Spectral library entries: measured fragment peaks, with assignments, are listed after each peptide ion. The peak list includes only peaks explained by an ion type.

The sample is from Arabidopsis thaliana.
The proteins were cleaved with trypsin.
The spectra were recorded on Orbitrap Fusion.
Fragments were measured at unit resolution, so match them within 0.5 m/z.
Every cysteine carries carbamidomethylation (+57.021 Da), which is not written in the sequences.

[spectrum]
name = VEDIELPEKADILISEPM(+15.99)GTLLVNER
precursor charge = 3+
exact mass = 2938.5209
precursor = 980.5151
Ion m/z	Relative intensity	assignment
573.4	100.0	y10++
1145.7	93.1	y10
1146.7	65.8	y10 M+1
1361.7	21.6	y12
974.8	20.3	prec-H2O+++
677.0	19.3	b12++
1352.8	18.8	b12
733.6	18.0	b13++
901.7	17.8	y8
418.3	16.1	y3
630.5	15.4	y5
1274.6	15.1	y11
699.4	13.5	b6
1362.8	13.4	y12 M+1
1465.9	13.3	b13
1096.7	13.2	a10
517.3	12.3	y4
1466.9	11.9	b13 M+1
1239.8	11.7	b11
1353.9	11.0	b12 M+1
586.4	9.8	b5
743.5	9.5	y6
344.3	8.9	b3
833.7	8.1	b15++
175.1	7.3	y1
1579.0	7.2	b14
229.2	6.7	b2
201.2	6.6	a2
1275.8	6.5	y11 M+1
P(correct): 0.99

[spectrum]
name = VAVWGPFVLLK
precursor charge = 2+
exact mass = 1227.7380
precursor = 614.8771
Ion m/z	Relative intensity	assignment
959.7	100.0	y8
773.5	94.5	y7
171.1	77.0	b2
960.6	72.9	y8 M+1
774.5	47.2	y7 M+1
143.2	36.6	a2
716.5	33.3	y6
159.1	32.4	W immonium
270.2	29.6	b3
120.2	26.4	F immonium
130.1	23.0	y1-NH3
1058.8	22.6	y9
373.4	21.1	y3
480.4	18.4	y8++
472.3	17.5	y4
456.3	16.1	b4
1059.8	14.9	y9 M+1
717.5	12.8	y6 M+1
1129.8	12.4	y10
1130.8	8.9	y10 M+1
P(correct): 0.99

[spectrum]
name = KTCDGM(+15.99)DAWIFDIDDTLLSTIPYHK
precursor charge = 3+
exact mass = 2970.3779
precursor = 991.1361
Ion m/z	Relative intensity	assignment
544.3	100.0	y4
845.6	90.9	y7
958.6	61.5	y8
942.1	52.1	b16-H2O++
1194.6	47.3	b10
729.0	45.1	b12++
758.5	41.4	y6
1081.4	40.0	b9
545.4	39.4	y4 M+1
846.6	34.4	y7 M+1
702.2	33.0	y12++
843.3	31.1	b14++
1402.8	30.8	y12
1341.7	29.0	b11
895.4	26.4	b8
129.2	25.5	y1-H2O
1269.8	25.4	y11-H2O
1082.5	23.8	b9 M+1
147.2	23.1	y1
1071.7	22.4	y9
1064.2	21.8	b18++
1403.8	19.6	y12 M+1
1288.9	19.4	y11 M+1
1287.8	19.1	y11
541.5	18.8	b9++
657.4	18.4	y5
1457.5	17.5	b12 M+1
1456.7	17.1	b12
159.1	17.0	W immonium
284.2	16.4	y2
P(correct): 0.99

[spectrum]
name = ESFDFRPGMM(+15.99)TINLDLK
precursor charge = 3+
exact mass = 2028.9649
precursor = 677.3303
Ion m/z	Relative intensity	assignment
776.6	100.0	y13++
834.2	99.0	y14++
907.7	60.6	y15++
703.0	48.9	y12++
625.1	46.0	y11++
120.3	44.5	F immonium
260.2	44.5	y2
602.4	33.9	y5
764.4	33.9	b6-H2O
199.2	29.5	b2-H2O
816.6	27.1	y7
217.1	23.0	b2
819.6	22.7	b14-H2O++
147.1	21.9	y1
461.2	21.7	b4-H2O
129.1	21.4	y1-H2O
1049.4	16.4	b9-H2O
243.2	16.3	y2-NH3
473.3	15.5	y8-H2O++
488.4	15.3	y4
534.4	14.8	b9++
346.3	11.4	b3-H2O
1050.5	11.1	b9-H2O M+1
375.3	10.8	y3
1297.6	6.8	b11-H2O
1196.6	5.9	b10-H2O
1248.7	5.2	y11
P(correct): 0.98